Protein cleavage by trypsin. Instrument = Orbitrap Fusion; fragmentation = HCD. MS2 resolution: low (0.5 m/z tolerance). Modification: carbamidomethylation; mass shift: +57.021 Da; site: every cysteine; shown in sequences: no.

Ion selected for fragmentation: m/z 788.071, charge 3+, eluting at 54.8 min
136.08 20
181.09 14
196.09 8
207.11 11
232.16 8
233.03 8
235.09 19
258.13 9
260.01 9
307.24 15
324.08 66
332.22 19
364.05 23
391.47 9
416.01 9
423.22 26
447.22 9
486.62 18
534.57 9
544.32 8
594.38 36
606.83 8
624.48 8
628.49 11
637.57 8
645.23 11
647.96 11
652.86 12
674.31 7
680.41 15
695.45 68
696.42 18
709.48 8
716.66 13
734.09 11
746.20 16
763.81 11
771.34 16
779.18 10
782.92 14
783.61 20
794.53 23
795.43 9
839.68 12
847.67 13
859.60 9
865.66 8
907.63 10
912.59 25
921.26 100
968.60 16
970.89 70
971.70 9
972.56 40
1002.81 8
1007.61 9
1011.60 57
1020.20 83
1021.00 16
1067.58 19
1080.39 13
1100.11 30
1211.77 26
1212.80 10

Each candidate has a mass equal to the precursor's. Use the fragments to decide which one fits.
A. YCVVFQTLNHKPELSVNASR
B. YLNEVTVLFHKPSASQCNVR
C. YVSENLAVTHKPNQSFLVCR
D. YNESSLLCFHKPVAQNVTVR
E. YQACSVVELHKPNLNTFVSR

The answer is A. Match counts for b and y ions: 15 for A, 5 for B, 3 for C, 3 for D and 5 for E.

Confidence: 99%
Peaks accounted for: y4 = 447.22, y7 = 746.20, y9 = 972.56, y14^2 = 783.61, y15^2 = 847.67, y16^2 = 921.26, y17^2 = 970.89, y18^2 = 1020.20, y19^2 = 1100.11, b2 = 324.08, b3 = 423.22, b8 = 1011.60, b14^2 = 865.66, immonium Y = 136.08